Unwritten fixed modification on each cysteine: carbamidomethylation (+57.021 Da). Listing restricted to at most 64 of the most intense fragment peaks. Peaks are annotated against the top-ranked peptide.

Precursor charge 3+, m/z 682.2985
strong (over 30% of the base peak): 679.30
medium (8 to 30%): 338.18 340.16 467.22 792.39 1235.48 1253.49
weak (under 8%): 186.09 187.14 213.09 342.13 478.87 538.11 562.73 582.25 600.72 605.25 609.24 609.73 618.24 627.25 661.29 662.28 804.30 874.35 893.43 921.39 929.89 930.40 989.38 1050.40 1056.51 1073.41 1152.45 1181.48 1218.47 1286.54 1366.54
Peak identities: y2 +YR (338.18), y3 +E (467.22), y4 +D (582.25), y5 +P (679.30), y5++ (340.16), y6 +I (792.39), y7 +T (893.43), y8 +Y (1056.51), y10 +DD (1286.54), y15++ (930.40), b2 +GQ (186.09), b8 (874.35), b9 +D (989.38), b10 +Y (1152.45), b11 +T (1253.49), b11++ (627.25), y5-H2O (661.29), y5-NH3 (662.28), y15-H2O++ (921.39), b11-H2O (1235.48), b11-H2O++ (618.24), internal PD (213.09), internal PDE (342.13)
Top hit: GQSDENKDDYTIPDEYR - firm
Modifications: none
Chemical formula: C85H125N23O36
Calculated monoisotopic mass: 2043.8658 Da
Precursor error: +3.9 ppm
Intensity explained: 89%
From protein: Matrin-3 (MATR3, P43243)
Position in protein: 764-780
Neutral mass: 2043.874 Da
Order taken from the database: G1-Q2, S3-K7, Y16-R17

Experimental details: The sample derives from Homo sapiens. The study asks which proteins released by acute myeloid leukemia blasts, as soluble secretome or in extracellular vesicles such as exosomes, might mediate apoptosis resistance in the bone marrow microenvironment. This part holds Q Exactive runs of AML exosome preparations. Conditions of this sample: material: exosomes (extracellular vesicles) from AML blasts; clinical group: acute myeloid leukemia; method: LC-MS/MS, Q Exactive. Method used for fragmentation: HCD.